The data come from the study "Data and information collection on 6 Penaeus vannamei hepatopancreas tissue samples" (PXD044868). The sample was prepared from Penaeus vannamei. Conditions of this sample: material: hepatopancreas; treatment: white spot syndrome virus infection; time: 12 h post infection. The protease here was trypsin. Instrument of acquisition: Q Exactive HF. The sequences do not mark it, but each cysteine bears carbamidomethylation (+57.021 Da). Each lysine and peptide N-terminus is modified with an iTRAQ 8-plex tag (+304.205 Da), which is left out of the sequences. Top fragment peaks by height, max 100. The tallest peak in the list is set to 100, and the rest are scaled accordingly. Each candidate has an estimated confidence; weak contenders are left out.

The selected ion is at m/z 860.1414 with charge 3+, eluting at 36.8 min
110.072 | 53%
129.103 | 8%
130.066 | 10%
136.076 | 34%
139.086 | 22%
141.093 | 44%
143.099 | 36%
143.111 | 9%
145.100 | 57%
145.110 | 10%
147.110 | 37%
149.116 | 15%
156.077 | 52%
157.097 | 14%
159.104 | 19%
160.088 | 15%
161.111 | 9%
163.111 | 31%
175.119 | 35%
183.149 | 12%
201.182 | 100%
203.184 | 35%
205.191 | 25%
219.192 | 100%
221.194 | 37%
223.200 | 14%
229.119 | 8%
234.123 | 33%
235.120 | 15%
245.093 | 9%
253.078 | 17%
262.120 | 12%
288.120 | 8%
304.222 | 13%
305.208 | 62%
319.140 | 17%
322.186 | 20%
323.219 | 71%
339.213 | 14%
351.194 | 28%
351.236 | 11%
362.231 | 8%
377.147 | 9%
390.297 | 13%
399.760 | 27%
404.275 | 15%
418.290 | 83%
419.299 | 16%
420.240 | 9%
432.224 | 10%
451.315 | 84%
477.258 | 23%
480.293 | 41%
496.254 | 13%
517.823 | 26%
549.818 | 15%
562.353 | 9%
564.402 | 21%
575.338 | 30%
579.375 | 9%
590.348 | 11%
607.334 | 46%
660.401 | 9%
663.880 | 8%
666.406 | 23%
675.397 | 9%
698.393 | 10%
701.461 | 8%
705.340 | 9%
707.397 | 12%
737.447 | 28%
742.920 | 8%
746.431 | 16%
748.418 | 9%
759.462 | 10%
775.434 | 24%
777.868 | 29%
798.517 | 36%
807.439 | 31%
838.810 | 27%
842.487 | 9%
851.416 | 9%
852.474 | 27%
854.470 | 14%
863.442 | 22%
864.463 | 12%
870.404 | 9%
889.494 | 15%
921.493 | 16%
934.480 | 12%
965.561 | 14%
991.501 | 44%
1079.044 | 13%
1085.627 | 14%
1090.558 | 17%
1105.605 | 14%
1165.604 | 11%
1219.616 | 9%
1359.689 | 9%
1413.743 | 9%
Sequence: M[Oxidation]KVDDLSAELDASQK (99%)
Modifications: oxidation on M1
Calculated monoisotopic mass: 2577.4088 Da
Precursor error: -2.5 ppm
Cleavages seen: 11 of 14
Neutral mass: 2577.402 Da
Residues the ladder does not order: M1-D4
Ion assignments: y1 at 451.315, b4 2+ at 549.818, y2-NH3 at 562.353, y2 at 579.375, b5 2+ at 607.334, b6 2+ at 663.880, y3 at 666.406, b7-H2O 2+ at 698.393, b7 2+ at 707.397, y4 at 737.447, b8 2+ at 742.920, b9 2+ at 807.439, precursor-CH4SO 3+ at 838.810, y5 at 852.474, precursor-NH3 3+ at 854.470, b11 2+ at 921.493, y6 at 965.561